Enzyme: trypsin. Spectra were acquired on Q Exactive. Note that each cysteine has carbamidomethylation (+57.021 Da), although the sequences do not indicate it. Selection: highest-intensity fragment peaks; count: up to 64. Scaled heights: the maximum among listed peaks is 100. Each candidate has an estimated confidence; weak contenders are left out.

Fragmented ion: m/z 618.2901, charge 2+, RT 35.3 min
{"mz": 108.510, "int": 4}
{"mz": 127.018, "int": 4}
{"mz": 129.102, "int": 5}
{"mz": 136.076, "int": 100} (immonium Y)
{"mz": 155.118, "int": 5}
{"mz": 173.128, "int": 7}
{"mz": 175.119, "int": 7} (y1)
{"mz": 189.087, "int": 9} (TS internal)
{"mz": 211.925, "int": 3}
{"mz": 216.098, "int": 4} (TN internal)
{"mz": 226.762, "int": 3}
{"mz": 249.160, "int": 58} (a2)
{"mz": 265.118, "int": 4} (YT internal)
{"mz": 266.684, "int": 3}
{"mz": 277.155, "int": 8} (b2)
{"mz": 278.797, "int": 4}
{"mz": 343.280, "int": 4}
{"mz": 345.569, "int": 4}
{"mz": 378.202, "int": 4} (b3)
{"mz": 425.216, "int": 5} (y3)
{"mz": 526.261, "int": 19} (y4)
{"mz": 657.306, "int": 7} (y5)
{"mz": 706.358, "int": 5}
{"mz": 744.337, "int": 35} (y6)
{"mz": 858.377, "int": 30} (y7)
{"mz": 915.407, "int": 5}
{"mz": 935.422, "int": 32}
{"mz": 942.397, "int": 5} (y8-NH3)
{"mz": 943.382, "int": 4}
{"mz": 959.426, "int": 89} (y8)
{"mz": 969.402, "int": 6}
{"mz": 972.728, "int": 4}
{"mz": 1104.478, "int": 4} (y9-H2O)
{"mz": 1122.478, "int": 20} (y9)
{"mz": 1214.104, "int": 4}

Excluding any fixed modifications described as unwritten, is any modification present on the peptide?
No reportable modification.

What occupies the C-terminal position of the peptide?
Arginine (R)

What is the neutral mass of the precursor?
1234.566 Da, calculated as (m/z − 1.00728) × 2.

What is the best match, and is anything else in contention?
IYTNSMTSYR, 0.99